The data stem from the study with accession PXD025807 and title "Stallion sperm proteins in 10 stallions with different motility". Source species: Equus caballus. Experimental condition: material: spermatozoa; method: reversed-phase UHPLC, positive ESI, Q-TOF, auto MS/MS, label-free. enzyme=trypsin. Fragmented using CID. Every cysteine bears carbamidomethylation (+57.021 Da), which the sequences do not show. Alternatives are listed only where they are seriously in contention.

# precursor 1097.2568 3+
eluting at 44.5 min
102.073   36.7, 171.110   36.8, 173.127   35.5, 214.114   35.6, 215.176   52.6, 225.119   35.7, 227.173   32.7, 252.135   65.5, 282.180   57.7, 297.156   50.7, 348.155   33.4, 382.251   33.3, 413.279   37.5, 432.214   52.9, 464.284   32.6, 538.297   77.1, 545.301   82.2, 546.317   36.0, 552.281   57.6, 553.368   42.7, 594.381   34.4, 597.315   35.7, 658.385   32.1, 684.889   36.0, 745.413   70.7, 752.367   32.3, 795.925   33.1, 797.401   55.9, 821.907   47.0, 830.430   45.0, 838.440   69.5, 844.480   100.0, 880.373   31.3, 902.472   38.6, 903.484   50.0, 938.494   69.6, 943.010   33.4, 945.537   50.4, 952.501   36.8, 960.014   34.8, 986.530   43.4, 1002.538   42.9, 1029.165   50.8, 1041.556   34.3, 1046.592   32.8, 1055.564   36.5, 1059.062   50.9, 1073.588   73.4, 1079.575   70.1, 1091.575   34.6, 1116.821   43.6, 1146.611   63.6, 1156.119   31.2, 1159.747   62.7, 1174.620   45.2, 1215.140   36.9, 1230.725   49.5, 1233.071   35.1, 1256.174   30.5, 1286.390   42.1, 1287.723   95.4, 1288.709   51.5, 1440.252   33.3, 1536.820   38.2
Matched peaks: {"y3 +EQR": 432.214, "y4 +L": 545.301, "y5 +I": 658.385, "y6 +S": 745.413, "y7 +V": 844.480, "y8 +T": 945.537, "y9 +Q": 1073.588, "y10 +T": 1174.620, "y11 +L": 1287.723, "y26^2": 1440.252, "b13": 1288.709, "b18^2": 952.501, "y9-H2O": 1055.564, "y12-H2O^2": 684.889, "y20-NH3^2": 1146.611, "y28-NH3^2": 1536.820, "b5-H2O": 464.284, "b16-NH3^2": 830.430, "b23-NH3^2": 1215.140, "a2": 173.127, "parent-NH3^3": 1091.575, "internal PLA": 282.180, "internal PLAVTD": 597.315}
Suggested sequence: SIPLAVTDALGHIMEQLNVLTQTVSILEQR
Confidence: fairly confident
Modified residues: none
Intensity explained: 39%
Neutral mass: 3288.749 Da
Order not shown by the fragments: S1-L4, A5-I13, M14-N18, E28-R30